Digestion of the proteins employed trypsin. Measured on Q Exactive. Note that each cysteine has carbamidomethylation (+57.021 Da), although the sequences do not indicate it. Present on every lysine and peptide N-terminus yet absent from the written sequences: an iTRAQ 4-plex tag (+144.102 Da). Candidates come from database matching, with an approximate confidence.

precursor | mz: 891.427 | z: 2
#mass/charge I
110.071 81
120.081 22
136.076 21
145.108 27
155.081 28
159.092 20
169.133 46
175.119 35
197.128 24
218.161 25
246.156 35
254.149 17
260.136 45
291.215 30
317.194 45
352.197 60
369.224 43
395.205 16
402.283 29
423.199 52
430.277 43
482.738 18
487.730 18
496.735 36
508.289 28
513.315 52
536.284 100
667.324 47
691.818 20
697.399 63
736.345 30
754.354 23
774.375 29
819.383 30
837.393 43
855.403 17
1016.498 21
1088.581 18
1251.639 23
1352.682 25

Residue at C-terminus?
Asparagine, i.e. N.

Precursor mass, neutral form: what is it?
A neutral mass of 1780.839 Da follows from (m/z − 1.00728) × 2.

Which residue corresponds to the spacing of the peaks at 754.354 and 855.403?
That is a gap of 101.049, so it matches threonine (T) (residue mass 101.048).

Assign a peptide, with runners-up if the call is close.
DYLMSTHFWGPVAN, near certain

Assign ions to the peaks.
| m/z | ion |
|---|---|
| 536.28 | b3 |
| 110.07 | immonium H |
| 423.20 | b2 |
| 667.32 | b4 |
| 169.13 | PV-CO internal |
| 260.14 | b1 |
| 837.39 | b6-H2O |
| 496.74 | b7++ |
| 736.35 | b5-H2O |
| 155.08 | GP internal |
| 508.29 | a3 |
| 145.11 | tag ion |
| 197.13 | PV internal |
| 754.35 | b5 |
| 120.08 | immonium F |
| 136.08 | immonium Y |
| 691.82 | b10++ |
| 159.09 | immonium W |
| 487.73 | b7-H2O++ |
| 855.40 | b6 |
| 254.15 | GPV internal |
| 395.21 | a2 |

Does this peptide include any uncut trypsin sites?
No.

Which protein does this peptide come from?
Mitochondrial pyruvate carrier 1 (Mpc1, P63030), residues 20 to 33.

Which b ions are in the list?
b1, b2, b3, b4, b5, b6, b7 and b10.